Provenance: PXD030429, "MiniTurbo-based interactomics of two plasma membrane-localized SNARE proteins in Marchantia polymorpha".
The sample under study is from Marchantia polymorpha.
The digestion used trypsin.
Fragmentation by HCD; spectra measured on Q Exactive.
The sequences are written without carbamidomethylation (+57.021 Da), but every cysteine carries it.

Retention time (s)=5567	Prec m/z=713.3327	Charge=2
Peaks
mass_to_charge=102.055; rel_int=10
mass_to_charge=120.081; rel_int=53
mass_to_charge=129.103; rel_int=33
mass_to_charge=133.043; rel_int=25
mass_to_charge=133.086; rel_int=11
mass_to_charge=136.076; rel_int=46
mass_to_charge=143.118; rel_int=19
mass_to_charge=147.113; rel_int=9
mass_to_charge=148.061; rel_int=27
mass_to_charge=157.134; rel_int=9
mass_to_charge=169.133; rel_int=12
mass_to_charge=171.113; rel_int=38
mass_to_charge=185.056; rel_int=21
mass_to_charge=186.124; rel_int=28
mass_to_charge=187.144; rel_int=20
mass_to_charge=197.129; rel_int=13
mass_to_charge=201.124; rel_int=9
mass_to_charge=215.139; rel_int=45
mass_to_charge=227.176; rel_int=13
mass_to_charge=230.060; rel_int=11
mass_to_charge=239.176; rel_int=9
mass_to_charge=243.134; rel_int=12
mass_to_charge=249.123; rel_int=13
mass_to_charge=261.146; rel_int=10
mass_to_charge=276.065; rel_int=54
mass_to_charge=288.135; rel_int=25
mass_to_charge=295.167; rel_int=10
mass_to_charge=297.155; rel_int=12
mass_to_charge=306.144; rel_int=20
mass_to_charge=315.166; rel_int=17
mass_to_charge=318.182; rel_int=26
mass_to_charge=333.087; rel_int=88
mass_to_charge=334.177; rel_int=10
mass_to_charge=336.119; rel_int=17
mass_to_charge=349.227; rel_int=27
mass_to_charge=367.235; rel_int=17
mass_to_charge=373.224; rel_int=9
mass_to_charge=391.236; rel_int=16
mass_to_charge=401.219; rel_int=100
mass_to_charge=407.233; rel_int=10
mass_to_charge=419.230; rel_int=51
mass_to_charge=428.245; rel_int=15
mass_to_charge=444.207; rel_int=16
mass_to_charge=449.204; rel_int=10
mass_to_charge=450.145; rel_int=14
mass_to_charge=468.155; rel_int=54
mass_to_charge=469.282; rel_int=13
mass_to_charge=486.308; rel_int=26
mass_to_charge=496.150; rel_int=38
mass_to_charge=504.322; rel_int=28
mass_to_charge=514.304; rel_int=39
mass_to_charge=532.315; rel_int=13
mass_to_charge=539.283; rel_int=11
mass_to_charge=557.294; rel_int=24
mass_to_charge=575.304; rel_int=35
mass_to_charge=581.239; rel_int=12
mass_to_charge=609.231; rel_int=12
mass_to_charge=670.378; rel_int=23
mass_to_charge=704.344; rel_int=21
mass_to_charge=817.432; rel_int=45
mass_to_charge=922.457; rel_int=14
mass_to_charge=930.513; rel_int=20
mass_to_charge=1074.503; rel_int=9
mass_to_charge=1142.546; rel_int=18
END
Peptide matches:
1. CDGYILEGKELE	confident, 99%
Mods: only the fixed ones
Formula: C61H96N14O23S
Share of listed intensity explained: 41%
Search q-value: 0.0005
Source protein: 40S ribosomal protein S8 (AXG93_4343s1180, A0A176VVF4)
Residues: 190-201
Taxon: Marchantia polymorpha
Observed mass: 1424.651 Da
Order not shown by the fragments: C1-D2, G8-E10
Labelled peaks: 102.055 = E immonium, 133.043 = a1, 136.076 = Y immonium, 148.061 = y1, 243.134 = y2-18, 261.146 = y2, 276.065 = b2, 297.155 = int. EGK-18, 315.166 = int. EGK, 333.087 = b3, 334.177 = int. GYI, 336.119 = int. DGY, 444.207 = int. EGKE, 449.204 = int. DGYI, 468.155 = a4, 496.150 = b4, 557.294 = y5-18, 575.304 = y5, 581.239 = a5, 609.231 = b5, 704.344 = y6, 817.432 = y7, 930.513 = y8